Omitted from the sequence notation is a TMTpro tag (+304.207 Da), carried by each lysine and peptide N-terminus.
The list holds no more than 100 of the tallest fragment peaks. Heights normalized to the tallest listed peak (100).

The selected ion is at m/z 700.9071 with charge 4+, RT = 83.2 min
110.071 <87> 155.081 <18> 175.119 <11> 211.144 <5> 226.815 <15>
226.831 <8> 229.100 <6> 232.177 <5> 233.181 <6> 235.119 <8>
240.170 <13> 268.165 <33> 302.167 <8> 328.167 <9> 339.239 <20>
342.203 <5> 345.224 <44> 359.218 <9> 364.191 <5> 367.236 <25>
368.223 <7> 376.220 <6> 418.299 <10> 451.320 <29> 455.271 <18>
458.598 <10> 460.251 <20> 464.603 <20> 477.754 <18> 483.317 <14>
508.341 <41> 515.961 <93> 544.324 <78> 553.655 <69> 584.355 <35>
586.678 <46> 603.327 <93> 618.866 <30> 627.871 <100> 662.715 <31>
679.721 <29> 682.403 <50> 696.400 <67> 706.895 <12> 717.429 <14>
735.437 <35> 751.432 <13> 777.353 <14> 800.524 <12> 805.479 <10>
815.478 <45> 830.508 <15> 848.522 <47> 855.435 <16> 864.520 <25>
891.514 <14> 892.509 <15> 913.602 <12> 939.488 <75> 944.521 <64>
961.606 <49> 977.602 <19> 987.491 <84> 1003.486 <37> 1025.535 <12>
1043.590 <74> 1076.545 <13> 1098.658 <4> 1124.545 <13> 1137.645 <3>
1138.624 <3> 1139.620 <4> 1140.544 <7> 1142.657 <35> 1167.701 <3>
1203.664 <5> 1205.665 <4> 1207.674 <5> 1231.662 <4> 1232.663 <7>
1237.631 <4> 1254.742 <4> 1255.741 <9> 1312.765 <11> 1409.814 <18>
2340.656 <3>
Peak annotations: 110.071 = imm(H); 155.081 = int. PG; 175.119 = y1; 229.100 = int. PM; 235.119 = int. HP; 268.165 = int. PGL; 302.167 = y5²⁺; 328.167 = int. VPM; 342.203 = int. VEL; 367.236 = int. PGLV; 464.603 = b7³⁺; 483.317 = b3²⁺; 515.961 = b9³⁺; 553.655 = b10³⁺; 584.355 = b5²⁺; 586.678 = b11³⁺; 603.327 = y5; 618.866 = b6-H2O²⁺; 627.871 = b6²⁺; 662.715 = b13³⁺; 696.400 = b7²⁺; 815.478 = y7; 944.521 = y8; 1043.590 = y9; 1142.657 = y10; 1167.701 = b5; 1254.742 = b6; 1255.741 = y11; 1312.765 = y12; 1409.814 = y13
Top candidate: DKLMASHPGLVVELVPMVTR (confidence 0.99)
Molecular formula: C113[13C]14H216N28[15N]4O33S2
Matched intensity: 50%
Backbone bonds with an ion: 12 of 19
Measured neutral mass: 2799.599 Da
Order not fixed by the main ion series: D1-L3, M4-A5, L14-V15, P16-T19
Another precursor seems to contribute: M[+15.9949]VVTLIHPIAMDDGLR, 3+, precursor 701.05. Ions: 345.224 = y3; 460.251 = y4; 751.432 = b4; 777.353 = y7; 864.520 = b5; 977.602 = b6; 987.491 = y9; 1124.545 = y10; 1237.631 = y11

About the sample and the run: The protease used was trypsin. Spectra from Orbitrap Fusion Lumos.